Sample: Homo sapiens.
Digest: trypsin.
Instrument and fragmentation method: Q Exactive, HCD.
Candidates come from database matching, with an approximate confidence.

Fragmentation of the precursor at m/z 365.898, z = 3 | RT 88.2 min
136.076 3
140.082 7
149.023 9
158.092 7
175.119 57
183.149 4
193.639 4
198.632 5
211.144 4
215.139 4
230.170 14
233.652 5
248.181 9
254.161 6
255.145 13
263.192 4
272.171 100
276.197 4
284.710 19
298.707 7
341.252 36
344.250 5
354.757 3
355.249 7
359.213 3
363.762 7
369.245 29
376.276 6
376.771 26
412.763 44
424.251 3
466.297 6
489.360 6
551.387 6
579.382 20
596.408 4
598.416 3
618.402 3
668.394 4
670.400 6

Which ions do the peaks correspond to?
158.092 is y(1)-NH3, 175.119 is y(1), 183.149 is internal PL-CO, 193.639 is b(1)++, 211.144 is internal PL, 230.170 is cleaved tag, 233.652 is b(2)-NH3++, 254.161 is y(2)-H2O, 255.145 is y(2)-NH3, 272.171 is y(2), 298.707 is b(3)++, 355.249 is b(4)++, 412.763 is b(5)++, 466.297 is b(2)-NH3, 579.382 is b(3)-NH3, 596.408 is b(3)

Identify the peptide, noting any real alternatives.
(tmt)-RPLLDPR
Match confidence: high, 99%

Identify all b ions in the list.
b1, b3, b4 and b5.

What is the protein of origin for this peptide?
NudC domain-containing protein 1 (NUDCD1, Q96RS6), residues 13 to 19.

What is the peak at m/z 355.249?
At m/z 355.249: b(4)++, corresponding to the first 4 residues (RPLL), charge 2+.

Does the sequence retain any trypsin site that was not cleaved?
There are none.